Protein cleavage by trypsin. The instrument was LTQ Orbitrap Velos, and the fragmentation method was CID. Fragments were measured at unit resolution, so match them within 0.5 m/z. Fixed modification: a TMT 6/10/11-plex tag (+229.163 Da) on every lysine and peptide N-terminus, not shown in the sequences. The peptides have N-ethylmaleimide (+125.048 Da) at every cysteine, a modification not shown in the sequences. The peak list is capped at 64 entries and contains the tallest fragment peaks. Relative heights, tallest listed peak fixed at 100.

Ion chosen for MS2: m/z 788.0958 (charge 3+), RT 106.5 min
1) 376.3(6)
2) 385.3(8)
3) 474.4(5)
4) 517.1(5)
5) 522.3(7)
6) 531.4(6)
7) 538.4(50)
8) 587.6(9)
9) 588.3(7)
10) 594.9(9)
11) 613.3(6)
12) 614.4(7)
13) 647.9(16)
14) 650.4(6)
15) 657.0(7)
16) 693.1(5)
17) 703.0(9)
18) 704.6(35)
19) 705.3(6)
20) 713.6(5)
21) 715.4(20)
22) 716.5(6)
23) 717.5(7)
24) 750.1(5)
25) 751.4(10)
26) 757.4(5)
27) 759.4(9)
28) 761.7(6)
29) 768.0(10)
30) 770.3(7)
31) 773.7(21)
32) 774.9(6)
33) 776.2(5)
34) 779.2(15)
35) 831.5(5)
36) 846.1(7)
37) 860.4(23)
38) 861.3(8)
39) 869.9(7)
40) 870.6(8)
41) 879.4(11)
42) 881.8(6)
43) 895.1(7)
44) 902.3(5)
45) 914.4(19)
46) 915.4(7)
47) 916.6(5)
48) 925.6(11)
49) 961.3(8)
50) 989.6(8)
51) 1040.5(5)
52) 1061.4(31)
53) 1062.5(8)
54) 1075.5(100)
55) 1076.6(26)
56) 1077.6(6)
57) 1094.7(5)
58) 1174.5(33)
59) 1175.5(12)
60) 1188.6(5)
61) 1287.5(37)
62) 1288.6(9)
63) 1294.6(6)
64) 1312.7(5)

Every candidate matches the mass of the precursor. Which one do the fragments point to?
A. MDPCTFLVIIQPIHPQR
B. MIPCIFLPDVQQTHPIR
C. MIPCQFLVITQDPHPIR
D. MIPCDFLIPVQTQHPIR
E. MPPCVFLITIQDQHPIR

D fits best.

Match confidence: firm
Peak assignments:
385.3  y3
522.3  y4
538.4  y9^2+
594.9  y10^2+
650.4  y5
751.4  y6
879.4  y7
914.4  b5
915.4  b5 13C
989.6  b14^2+
1061.4  b6
1062.5  b6 13C
1075.5  y9
1076.6  y9 13C
1094.7  b16^2+
1174.5  b7
1175.5  b7 13C
1188.6  y10
1287.5  b8
1288.6  b8 13C